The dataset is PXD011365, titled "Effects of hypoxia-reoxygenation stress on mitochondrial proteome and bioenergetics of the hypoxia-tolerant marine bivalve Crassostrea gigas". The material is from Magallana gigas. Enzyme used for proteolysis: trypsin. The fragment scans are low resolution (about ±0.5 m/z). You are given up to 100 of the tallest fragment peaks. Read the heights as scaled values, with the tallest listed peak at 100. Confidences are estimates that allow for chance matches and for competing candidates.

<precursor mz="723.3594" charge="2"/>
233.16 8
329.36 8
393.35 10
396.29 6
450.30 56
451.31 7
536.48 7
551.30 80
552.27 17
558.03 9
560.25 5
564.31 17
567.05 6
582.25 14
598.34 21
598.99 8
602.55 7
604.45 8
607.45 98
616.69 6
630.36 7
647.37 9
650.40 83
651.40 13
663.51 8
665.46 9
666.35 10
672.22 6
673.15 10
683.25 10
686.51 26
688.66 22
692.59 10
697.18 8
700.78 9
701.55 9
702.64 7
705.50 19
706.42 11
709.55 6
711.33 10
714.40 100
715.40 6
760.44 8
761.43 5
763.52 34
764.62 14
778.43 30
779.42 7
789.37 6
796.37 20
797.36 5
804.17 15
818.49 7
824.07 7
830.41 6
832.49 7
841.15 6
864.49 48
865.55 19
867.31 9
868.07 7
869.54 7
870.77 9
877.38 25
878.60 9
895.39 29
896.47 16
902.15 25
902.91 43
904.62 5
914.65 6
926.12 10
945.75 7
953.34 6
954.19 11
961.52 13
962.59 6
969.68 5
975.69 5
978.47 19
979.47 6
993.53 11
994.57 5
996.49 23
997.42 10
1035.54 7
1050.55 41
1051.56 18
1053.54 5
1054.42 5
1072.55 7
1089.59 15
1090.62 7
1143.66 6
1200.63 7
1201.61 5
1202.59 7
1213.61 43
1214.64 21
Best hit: TMYGETLVTGFAR
ID confidence: 99%
Modifications: none; Precursor error: +1.5 ppm; Backbone bonds with an ion: 10 of 12; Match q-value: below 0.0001
Peaks accounted for:
233.16 b2
393.35 y3
396.29 b3
450.30 y4
451.31 y4 M+1
551.30 y5
552.27 y5 M+1
564.31 b5-H2O
582.25 b5
607.45 y11++
650.40 y6
651.40 y6 M+1
683.25 b6
714.40 p-H2O++
763.52 y7
764.62 y7 M+1
778.43 b7-H2O
779.42 b7-H2O M+1
796.37 b7
797.36 b7 M+1
864.49 y8
865.55 y8 M+1
877.38 b8-H2O
895.39 b8
896.47 b8 M+1
978.47 b9-H2O
979.47 b9-H2O M+1
993.53 y9
994.57 y9 M+1
996.49 b9
997.42 b9 M+1
1035.54 b10-H2O
1050.55 y10
1051.56 y10 M+1
1053.54 b10
1200.63 b11
1201.61 b11 M+1
1213.61 y11
1214.64 y11 M+1